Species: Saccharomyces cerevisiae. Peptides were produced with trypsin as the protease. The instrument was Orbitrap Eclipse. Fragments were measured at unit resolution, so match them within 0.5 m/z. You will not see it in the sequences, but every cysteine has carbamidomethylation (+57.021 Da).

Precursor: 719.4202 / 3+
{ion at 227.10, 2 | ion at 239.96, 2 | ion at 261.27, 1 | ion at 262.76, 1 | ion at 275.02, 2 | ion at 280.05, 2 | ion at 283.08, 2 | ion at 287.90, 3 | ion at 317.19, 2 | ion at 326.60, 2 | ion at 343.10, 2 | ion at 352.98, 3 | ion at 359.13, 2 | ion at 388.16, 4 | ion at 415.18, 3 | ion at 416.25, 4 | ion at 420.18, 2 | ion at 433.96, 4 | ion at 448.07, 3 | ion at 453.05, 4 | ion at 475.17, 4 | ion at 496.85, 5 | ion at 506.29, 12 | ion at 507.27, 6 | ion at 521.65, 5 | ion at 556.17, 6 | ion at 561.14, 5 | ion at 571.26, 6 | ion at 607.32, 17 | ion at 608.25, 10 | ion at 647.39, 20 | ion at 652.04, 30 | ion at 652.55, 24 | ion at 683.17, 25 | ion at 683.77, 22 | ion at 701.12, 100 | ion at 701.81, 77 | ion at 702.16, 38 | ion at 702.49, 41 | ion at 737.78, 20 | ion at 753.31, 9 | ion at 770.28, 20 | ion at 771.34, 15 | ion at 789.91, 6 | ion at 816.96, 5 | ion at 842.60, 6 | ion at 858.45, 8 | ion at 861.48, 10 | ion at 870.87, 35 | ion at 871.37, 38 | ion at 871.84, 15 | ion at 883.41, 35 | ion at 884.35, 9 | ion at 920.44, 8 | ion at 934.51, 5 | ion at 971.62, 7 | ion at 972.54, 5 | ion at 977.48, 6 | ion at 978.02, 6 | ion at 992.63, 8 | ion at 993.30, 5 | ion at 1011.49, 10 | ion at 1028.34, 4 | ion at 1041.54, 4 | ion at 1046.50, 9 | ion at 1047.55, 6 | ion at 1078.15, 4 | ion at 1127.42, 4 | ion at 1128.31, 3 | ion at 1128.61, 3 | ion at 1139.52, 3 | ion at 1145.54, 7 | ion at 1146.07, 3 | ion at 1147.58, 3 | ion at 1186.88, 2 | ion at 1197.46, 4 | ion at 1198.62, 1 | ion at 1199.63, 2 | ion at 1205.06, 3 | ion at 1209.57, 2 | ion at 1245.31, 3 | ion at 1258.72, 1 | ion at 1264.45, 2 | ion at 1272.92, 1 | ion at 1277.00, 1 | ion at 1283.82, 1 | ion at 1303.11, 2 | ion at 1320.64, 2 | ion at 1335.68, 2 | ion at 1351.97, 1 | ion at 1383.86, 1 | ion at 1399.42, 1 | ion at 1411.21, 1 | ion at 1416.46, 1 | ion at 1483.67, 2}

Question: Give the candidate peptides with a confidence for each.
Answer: SDNVYLKLLVKLYTFLAR (very strong, 99%)

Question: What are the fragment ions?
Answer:
y3 359.13
b4 416.25
y4 506.29
b5-H2O 561.14
y5 607.32
y16+++ 652.04
y6-NH3 753.31
y6 770.28
b14-H2O++ 816.96
y14++ 871.37
y7 883.41
y7 13C 884.35
y15++ 920.44
y16++ 977.48
y8 1011.49
b9 1046.50
b9 13C 1047.55
b10 1145.54

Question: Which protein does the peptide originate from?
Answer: Large ribosomal subunit protein eL18B (RPL18B, P0CX50), residues 21 to 38.

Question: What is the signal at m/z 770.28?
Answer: The identity of the m/z 770.28 peak is y6: the last 6 residues (YTFLAR), charge 1+.

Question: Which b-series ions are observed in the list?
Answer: b4, b9 and b10.

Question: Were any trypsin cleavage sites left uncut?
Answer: The count is 2, after K7 and K11.